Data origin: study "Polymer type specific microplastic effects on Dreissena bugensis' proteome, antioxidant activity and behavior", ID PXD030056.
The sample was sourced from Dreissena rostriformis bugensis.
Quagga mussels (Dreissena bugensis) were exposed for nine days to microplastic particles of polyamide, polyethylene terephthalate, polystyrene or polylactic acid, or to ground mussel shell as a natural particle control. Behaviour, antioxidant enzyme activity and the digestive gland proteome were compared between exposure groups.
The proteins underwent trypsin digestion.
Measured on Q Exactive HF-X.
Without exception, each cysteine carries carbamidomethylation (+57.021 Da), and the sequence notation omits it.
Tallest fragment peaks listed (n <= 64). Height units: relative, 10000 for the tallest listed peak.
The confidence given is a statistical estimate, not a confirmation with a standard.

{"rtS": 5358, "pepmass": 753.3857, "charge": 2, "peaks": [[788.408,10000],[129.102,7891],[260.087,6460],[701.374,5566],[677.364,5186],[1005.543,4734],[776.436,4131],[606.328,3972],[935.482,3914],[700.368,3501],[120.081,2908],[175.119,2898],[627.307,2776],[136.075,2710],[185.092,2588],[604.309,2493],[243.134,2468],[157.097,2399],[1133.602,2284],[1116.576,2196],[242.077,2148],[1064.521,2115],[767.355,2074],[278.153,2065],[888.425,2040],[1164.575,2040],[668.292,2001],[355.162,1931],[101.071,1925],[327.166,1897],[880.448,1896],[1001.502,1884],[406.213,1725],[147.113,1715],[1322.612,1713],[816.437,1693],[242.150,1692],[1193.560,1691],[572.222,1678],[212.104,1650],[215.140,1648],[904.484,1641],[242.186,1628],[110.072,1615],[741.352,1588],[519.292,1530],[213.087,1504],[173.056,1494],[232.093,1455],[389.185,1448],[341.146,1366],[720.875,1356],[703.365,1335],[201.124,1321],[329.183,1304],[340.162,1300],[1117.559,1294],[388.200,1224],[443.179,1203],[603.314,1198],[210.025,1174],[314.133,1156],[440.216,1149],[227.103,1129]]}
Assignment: DGSIQTQVASLQMK (99%)
Formula: C62H108N18O23S
Calculated monoisotopic mass: 1504.7555 Da
Precursor mass error: +0.9 ppm
Share of listed intensity explained: 39%
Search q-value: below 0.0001
Source protein: Dynein heavy chain, cytoplasmic (DPMN_093307, A0A9D4R1R3)
Fragment annotation:
  101.071 imm(Q)
  129.102 y1-18
  147.113 y1
  173.056 b2
  232.093 a3
  242.077 b3-18
  260.087 b3
  278.153 y2
  329.183 int SIQ
  355.162 b4-18
  388.200 y3-18
  389.185 y3-17
  406.213 y3
  519.292 y4
  606.328 y5
  677.364 y6
  776.436 y7
  904.484 y8
  1005.543 y9
  1116.576 y10-17
  1133.602 y10
Probable second peptide in the scan: SPEEEFPSGMLQR (2+), giving y1 175.119, b2 185.092, b3 314.133, b4 443.179, b5 572.222, y7 788.408, y8 935.482, y9 1064.521, y10 1193.560, y11 1322.612